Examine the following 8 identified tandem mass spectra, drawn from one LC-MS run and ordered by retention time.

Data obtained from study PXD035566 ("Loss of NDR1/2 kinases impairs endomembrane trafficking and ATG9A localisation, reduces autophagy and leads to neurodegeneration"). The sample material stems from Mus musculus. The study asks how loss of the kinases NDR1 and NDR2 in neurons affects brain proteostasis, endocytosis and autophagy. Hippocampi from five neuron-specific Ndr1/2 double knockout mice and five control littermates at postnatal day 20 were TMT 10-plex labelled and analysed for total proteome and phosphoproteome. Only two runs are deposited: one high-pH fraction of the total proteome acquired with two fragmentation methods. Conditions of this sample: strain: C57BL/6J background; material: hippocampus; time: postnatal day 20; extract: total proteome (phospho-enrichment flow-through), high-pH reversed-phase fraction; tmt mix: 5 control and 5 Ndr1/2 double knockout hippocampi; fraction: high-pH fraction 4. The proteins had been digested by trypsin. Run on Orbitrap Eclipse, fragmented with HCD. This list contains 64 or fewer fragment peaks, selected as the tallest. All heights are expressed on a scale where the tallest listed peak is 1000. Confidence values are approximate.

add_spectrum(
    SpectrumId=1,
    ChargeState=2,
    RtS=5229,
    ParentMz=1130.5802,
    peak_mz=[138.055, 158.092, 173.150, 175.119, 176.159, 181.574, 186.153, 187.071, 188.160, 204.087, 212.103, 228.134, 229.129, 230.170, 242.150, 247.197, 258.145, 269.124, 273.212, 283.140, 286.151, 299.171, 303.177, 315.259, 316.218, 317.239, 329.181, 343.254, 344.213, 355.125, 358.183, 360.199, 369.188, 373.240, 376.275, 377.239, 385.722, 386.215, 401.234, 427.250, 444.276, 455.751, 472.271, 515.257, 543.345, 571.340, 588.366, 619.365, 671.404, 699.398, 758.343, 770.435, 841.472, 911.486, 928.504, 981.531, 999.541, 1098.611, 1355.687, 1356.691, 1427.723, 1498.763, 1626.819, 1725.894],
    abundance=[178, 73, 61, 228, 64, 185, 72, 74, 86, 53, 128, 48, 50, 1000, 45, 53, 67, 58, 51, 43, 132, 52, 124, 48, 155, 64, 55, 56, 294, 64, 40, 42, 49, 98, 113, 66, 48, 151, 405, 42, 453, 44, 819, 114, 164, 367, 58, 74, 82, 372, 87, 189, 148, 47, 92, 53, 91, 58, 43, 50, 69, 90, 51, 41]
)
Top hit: (tmt)-NGAVQAASAVVLQGGEEM(ox)QR
P(correct): 99%
Monoisotopic mass: 2259.1480 Da
Bond coverage: 12 of 19
Taxon: Mus musculus
Neutral mass: 2259.146 Da
Matched peaks: tag ion at 230.17 | b_3+ at 472.27 | a_3+ at 444.28 | b_2+ at 401.23 | b_5+ at 699.40 | b_4+ at 571.34 | b_1+ at 344.21 | y_1+ at 175.12 | b_6+ at 770.44 | a_4+ at 543.35 | a_1+ at 316.22 | y_3-CH4SO+ at 386.22 | b_7+ at 841.47 | y_2-NH3+ at 286.15 | y_2+ at 303.18 | y_4-CH4SO+ at 515.26 | a_2+ at 373.24 | b_8+ at 928.50 | b_9+ at 999.54 | y_7-CH4SO+ at 758.34 | a_5+ at 671.40 | internal GE at 187.07 | y_1-NH3+ at 158.09 | internal SAV at 258.15 | b_10+ at 1098.61 | internal ASAV at 329.18 | b_9-H2O+ at 981.53 | internal AVQ at 299.17 | y_13-CH4SO+ iso1 at 1356.69 | internal VQ at 228.13 | b_8-NH3+ at 911.49 | internal LQ at 242.15 | y_13-CH4SO+ at 1355.69

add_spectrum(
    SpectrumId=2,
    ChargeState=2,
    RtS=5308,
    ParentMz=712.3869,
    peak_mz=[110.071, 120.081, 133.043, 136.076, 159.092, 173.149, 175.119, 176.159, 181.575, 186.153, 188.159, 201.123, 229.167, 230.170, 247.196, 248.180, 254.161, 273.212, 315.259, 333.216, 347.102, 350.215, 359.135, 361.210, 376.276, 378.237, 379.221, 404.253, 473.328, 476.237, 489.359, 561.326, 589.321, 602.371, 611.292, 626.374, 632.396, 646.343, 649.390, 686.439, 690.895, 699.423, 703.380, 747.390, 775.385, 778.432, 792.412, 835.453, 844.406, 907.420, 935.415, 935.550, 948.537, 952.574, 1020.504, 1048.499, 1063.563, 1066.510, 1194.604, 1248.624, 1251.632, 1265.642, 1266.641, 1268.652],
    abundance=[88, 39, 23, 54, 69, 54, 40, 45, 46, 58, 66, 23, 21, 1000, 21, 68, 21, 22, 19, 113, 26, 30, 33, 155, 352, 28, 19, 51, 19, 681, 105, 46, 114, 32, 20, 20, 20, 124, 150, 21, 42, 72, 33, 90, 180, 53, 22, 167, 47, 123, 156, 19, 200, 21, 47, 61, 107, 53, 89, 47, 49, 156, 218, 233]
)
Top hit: (tmt)-MDLGEC(cam)LK(tmt)
P(correct): 99%
Monoisotopic mass: 1422.7617 Da
Bond coverage: 7 of 7
Taxon: Mus musculus
Neutral mass: 1422.759 Da
Matched peaks: tag ion at 230.17 | b_2+ at 476.24 | y_1+ at 376.28 | y_6+ at 948.54 | b_5+ at 775.39 | y_5+ at 835.45 | b_6+ at 935.42 | b_1+ at 361.21 | y_3+ at 649.39 | b_4+ at 646.34 | a_6+ at 907.42 | b_3+ at 589.32 | a_1+ at 333.22 | y_7+ at 1063.56 | y_2+ at 489.36 | a_5+ at 747.39 | b_7+ at 1048.50 | y_4+ at 778.43 | a_7+ at 1020.50 | a_3+ at 561.33 | p-H2O++ at 703.38 | internal GEC(cam) at 347.10 | immonium C(cam) at 133.04

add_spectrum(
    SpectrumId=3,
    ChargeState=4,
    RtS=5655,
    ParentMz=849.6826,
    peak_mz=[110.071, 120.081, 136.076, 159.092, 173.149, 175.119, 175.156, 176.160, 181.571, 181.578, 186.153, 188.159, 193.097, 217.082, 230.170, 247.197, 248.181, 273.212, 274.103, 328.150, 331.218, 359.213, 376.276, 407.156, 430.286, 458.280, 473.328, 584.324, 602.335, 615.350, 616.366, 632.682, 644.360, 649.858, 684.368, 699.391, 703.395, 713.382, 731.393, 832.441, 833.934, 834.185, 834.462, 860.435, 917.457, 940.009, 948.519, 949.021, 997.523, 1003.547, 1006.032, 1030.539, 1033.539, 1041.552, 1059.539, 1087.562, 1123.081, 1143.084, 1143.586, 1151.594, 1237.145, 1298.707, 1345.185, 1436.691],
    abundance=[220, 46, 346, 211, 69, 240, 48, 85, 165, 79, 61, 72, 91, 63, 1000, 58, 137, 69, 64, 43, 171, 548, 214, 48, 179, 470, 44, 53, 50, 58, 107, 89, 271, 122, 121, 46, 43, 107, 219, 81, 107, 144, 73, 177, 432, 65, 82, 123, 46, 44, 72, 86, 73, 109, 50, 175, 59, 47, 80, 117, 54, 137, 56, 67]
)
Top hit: (tmt)-EVWSEGLGYADVENRVPC(cam)K(tmt)PETVM(ox)R
P(correct): 90%
Monoisotopic mass: 3394.7055 Da
Bond coverage: 10 of 24
Taxon: Mus musculus
Neutral mass: 3394.701 Da
Matched peaks: tag ion at 230.17 | b_1+ at 359.21 | b_2+ at 458.28 | b_6+ at 917.46 | immonium Y at 136.08 | b_3+ at 644.36 | y_1+ at 175.12 | b_4+ at 731.39 | immonium W at 159.09 | a_2+ at 430.29 | b_5+ at 860.44 | b_8+ at 1087.56 | a_1+ at 331.22 | y_9-CH4SO+ at 1298.71 | y_6-CH4SO+ at 684.37 | b_4-H2O+ at 713.38 | a_3+ at 616.37 | b_7+ at 1030.54 | a_5+ at 832.44 | b_11+ at 1436.69 | internal SEG at 274.10 | internal SE at 217.08 | internal PC(cam)K(tmt) at 615.35 | internal GYAD at 407.16 | internal PET at 328.15 | a_4+ at 703.40

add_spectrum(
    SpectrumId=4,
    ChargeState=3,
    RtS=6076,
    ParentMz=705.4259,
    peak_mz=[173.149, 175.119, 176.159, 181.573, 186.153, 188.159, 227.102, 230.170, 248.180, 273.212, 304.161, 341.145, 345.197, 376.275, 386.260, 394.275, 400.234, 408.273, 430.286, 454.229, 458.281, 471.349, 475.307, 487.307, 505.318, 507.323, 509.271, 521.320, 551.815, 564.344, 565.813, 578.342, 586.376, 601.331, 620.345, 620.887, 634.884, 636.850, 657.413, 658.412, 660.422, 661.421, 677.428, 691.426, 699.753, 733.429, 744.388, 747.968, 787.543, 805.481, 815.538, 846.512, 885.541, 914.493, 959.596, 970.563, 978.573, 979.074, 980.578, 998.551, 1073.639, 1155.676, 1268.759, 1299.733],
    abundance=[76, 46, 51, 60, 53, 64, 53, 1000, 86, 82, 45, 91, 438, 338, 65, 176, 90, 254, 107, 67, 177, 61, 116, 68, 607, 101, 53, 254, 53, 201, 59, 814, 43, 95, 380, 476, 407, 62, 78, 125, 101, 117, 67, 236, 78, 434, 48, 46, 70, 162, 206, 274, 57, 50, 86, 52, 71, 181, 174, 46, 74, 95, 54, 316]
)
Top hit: (tmt)-DLK(tmt)PENLLLDEK(tmt)
P(correct): 99%
Monoisotopic mass: 2113.2603 Da
Bond coverage: 10 of 11
Taxon: Mus musculus
Neutral mass: 2113.256 Da
Matched peaks: tag ion at 230.17 | b_6++ at 578.34 | y_2+ at 505.32 | b_1+ at 345.20 | y_4+ at 733.43 | b_7++ at 634.88 | y_3+ at 620.35 | y_1+ at 376.28 | y_9+ at 1299.73 | y_5+ at 846.51 | b_3++ at 408.27 | b_5++ at 521.32 | b_8++ at 691.43 | b_3+ at 815.54 | b_2+ at 458.28 | b_10++ at 805.48 | a_2+ at 430.29 | b_6+ at 1155.68 | internal PEN at 341.15 | y_6+ at 959.60 | p-NH3+++ at 699.75 | y_7+ at 1073.64 | a_3+ at 787.54 | y_2-H2O+ at 487.31 | internal PENL at 454.23 | internal LK(tmt) at 471.35 | y_11++ at 885.54 | b_7+ at 1268.76 | internal PE at 227.10 | b_9++ at 747.97

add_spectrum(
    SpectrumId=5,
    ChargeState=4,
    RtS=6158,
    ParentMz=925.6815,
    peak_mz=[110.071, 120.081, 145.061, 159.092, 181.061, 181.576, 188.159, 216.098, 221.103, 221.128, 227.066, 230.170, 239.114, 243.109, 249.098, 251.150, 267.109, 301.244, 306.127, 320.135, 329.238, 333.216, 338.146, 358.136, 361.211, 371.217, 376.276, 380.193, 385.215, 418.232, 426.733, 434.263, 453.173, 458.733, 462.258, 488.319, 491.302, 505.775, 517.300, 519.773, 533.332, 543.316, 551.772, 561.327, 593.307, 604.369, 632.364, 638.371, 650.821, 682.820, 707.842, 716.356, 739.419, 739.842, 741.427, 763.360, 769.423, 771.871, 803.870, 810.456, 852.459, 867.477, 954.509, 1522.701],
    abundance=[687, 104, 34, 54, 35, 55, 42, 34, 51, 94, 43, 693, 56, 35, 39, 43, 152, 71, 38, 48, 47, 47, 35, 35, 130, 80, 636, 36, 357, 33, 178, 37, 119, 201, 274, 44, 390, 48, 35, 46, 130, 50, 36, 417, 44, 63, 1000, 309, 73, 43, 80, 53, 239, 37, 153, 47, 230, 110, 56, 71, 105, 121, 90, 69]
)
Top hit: (tmt)-MTVAHM(ox)WFDNQIHEADTTEDQSGATFDK(tmt)
P(correct): 99%
Monoisotopic mass: 3698.7023 Da
Bond coverage: 17 of 27
Taxon: Mus musculus
Neutral mass: 3698.697 Da
Matched peaks: b_4+ at 632.36 | tag ion at 230.17 | immonium H at 110.07 | y_1+ at 376.28 | b_3+ at 561.33 | y_2+ at 491.30 | b_5++ at 385.22 | y_3+ at 638.37 | b_2+ at 462.26 | y_4+ at 739.42 | b_5+ at 769.42 | b_6++ at 458.73 | a_5+ at 741.43 | internal HE at 267.11 | b_1+ at 361.21 | a_3+ at 533.33 | y_6+ at 867.48 | internal HEAD at 453.17 | b_6-CH4SO+ at 852.46 | immonium F at 120.08 | y_7+ at 954.51 | y_5+ at 810.46 | a_4+ at 604.37 | b_11++ at 803.87 | internal HE-CO at 239.11 | immonium W at 159.09 | b_3-H2O+ at 543.32 | internal HEA-H2O at 320.14 | a_1+ at 333.22 | internal IH at 251.15 | b_9++ at 682.82 | internal HE-H2O at 249.10 | a_2+ at 434.26 | b_10++ at 739.84 | b_7++ at 551.77 | internal IHE at 380.19 | internal DNQ at 358.14 | internal HEA at 338.15 | internal NQ at 243.11 | internal QS at 216.10 | internal SG at 145.06

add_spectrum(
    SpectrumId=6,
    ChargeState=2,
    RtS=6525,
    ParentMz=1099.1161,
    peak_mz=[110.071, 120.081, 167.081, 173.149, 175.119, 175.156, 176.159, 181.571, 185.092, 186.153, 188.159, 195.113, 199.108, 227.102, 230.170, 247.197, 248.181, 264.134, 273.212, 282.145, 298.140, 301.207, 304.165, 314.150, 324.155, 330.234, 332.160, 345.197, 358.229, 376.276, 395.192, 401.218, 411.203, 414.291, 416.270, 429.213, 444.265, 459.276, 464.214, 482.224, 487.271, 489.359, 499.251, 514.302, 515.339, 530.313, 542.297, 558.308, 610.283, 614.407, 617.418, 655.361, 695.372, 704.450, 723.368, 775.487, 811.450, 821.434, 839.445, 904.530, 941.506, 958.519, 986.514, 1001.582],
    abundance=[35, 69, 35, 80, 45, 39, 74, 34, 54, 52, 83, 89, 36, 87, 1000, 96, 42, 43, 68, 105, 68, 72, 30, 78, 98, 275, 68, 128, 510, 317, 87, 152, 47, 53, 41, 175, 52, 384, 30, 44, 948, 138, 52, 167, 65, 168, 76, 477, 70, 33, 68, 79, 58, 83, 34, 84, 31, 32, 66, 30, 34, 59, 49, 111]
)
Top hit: (tmt)-QEAPPSFLPPEASQLK(tmt)
P(correct): 99%
Monoisotopic mass: 2196.2196 Da
Bond coverage: 13 of 15
Taxon: Mus musculus
Neutral mass: 2196.218 Da
Matched peaks: tag ion at 230.17 | b_2+ at 487.27 | b_1+ at 358.23 | b_3+ at 558.31 | a_2+ at 459.28 | y_1+ at 376.28 | a_1+ at 330.23 | internal PPSF at 429.21 | a_3+ at 530.31 | y_2+ at 489.36 | y_7+ at 1001.58 | internal PPS at 282.15 | internal PPE at 324.16 | internal PP at 195.11 | internal EAPP at 395.19 | internal PE at 227.10 | y_5+ at 775.49 | y_4+ at 704.45 | b_4+ at 655.36 | internal PSF-H2O at 314.15 | internal PPSFL at 542.30 | internal PPEASQ at 610.28 | immonium F at 120.08 | y_3+ at 617.42 | internal EAP at 298.14 | internal PSF at 332.16 | b_6+ at 839.45 | a_7+ at 958.52 | internal PS at 185.09 | b_7+ at 986.51 | internal PPEAS at 482.22 | internal PPS-H2O at 264.13 | internal PE-CO at 199.11 | internal PS-H2O at 167.08 | b_6-H2O+ at 821.43 | a_6+ at 811.45 | y_6+ at 904.53

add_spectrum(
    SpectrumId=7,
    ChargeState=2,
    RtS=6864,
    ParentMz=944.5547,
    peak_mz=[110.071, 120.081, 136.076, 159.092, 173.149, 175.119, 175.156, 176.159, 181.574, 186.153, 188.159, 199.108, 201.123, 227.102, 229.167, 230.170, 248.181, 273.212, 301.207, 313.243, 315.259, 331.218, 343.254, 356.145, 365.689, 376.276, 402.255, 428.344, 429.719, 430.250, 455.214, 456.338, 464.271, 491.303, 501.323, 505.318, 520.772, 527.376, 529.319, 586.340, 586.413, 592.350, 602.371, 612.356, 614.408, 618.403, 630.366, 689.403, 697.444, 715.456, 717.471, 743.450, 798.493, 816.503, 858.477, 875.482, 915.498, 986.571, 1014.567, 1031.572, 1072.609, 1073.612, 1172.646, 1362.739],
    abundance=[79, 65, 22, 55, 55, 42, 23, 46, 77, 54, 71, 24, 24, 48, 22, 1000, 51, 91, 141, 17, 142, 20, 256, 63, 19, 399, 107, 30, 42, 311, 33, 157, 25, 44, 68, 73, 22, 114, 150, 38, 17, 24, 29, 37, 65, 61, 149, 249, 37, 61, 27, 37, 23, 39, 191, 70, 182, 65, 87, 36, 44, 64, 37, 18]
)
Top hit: (tmt)-LLASTTPEEVLEK(tmt)
P(correct): 99%
Monoisotopic mass: 1887.0970 Da
Bond coverage: 10 of 12
Neutral mass: 1887.095 Da
Matched peaks: tag ion at 230.17 | y_1+ at 376.28 | b_1+ at 343.25 | b_2+ at 456.34 | a_1+ at 315.26 | b_3+ at 527.38 | y_2+ at 505.32 | b_4+ at 614.41 | internal PEE at 356.15 | y_3+ at 618.40 | b_5+ at 715.46 | y_7+ at 1072.61 | b_6+ at 816.50 | b_5-H2O+ at 697.44 | internal PEEV at 455.21 | a_2+ at 428.34 | y_4+ at 717.47 | b_6-H2O+ at 798.49 | a_4+ at 586.41

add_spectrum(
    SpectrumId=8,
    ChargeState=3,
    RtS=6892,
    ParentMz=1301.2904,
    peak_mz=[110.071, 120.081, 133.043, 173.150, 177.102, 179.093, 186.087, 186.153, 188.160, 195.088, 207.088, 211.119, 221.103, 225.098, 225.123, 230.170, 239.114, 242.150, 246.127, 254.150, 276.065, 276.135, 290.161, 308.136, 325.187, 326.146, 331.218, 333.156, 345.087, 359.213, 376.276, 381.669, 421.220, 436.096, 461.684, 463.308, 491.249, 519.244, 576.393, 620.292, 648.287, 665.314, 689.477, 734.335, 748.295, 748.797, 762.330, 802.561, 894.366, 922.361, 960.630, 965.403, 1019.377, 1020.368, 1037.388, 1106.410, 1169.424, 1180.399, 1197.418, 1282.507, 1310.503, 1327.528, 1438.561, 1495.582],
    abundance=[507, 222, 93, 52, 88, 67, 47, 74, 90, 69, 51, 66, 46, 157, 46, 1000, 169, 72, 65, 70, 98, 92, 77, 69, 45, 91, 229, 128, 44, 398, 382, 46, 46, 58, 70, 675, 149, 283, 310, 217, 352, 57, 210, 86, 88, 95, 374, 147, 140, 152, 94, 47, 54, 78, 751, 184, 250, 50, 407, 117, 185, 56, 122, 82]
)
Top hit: (tmt)-EC(cam)ENC(cam)DC(cam)LQGFQLTHSLGGGTGSGM(ox)GTLLISK(tmt)
P(correct): 99%
Monoisotopic mass: 3900.8520 Da
Bond coverage: 16 of 31
Taxon: Mus musculus
Neutral mass: 3900.849 Da
Matched peaks: tag ion at 230.17 | b_6+ at 1037.39 | y_2+ at 463.31 | immonium H at 110.07 | b_7+ at 1197.42 | b_1+ at 359.21 | y_1+ at 376.28 | b_4+ at 762.33 | b_3+ at 648.29 | y_3+ at 576.39 | b_2+ at 519.24 | a_7+ at 1169.42 | a_1+ at 331.22 | immonium F at 120.08 | a_3+ at 620.29 | y_4+ at 689.48 | b_8+ at 1310.50 | internal TH at 239.11 | internal HS at 225.10 | b_5+ at 922.36 | a_2+ at 491.25 | y_5+ at 802.56 | a_5+ at 894.37 | internal QGF at 333.16 | b_9+ at 1438.56 | a_8+ at 1282.51 | internal C(cam)D at 276.07 | y_7+ at 960.63 | immonium C(cam) at 133.04 | internal FQ at 276.14 | internal THS at 326.15 | a_4+ at 734.34 | b_10+ at 1495.58 | b_6-NH3+ at 1020.37 | internal LQ at 242.15 | internal THS-H2O at 308.14 | internal TH-CO at 211.12 | internal C(cam)DC(cam) at 436.10 | b_6-H2O+ at 1019.38 | internal HS-H2O at 207.09 | b_7-NH3+ at 1180.40 | internal QG at 186.09 | internal TH-H2O at 221.10